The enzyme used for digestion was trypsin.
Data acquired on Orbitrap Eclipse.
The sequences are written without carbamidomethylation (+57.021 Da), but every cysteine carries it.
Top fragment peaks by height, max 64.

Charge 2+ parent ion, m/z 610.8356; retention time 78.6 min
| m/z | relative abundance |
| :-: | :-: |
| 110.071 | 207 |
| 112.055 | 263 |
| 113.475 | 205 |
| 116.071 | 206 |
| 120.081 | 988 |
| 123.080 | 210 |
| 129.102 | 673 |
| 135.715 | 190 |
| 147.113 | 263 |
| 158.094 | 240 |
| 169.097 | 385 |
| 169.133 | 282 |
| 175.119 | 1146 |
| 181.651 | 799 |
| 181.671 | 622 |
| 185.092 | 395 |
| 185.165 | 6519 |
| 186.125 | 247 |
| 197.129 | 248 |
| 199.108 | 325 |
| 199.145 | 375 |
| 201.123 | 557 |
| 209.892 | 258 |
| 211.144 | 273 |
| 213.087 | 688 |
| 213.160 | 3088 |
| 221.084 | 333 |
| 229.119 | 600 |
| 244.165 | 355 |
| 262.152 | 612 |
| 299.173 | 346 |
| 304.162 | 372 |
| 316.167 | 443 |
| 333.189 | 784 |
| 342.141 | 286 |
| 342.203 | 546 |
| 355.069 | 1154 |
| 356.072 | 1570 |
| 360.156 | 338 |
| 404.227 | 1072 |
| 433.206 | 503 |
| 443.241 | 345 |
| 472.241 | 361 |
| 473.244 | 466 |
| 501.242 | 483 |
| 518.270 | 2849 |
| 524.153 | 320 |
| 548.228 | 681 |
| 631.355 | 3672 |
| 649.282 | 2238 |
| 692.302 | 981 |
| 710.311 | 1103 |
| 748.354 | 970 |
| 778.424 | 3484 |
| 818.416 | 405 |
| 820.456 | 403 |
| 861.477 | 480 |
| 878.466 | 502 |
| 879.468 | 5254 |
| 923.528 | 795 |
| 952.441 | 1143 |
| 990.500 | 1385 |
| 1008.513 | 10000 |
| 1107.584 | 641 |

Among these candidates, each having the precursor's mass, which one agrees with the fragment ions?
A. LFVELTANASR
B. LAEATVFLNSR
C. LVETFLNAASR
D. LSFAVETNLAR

The answer is C. Number of matched b and y ions: 5 for A, 3 for B, 12 for C and 3 for D.

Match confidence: very high, 99%
Interpreted peaks: [(175.119, "y1"), (262.152, "y2"), (333.189, "y3"), (404.227, "y4"), (518.270, "y5"), (631.355, "y6"), (778.424, "y7"), (879.468, "y8"), (1008.513, "y9"), (1107.584, "y10"), (213.160, "b2"), (342.203, "b3"), (158.094, "y1-NH3"), (316.167, "y3-NH3"), (501.242, "y5-NH3"), (990.500, "y9-H2O"), (185.165, "a2"), (201.123, "int(VE-CO)"), (229.119, "int(VE)"), (299.173, "int(LNA)"), (120.081, "immonium F")]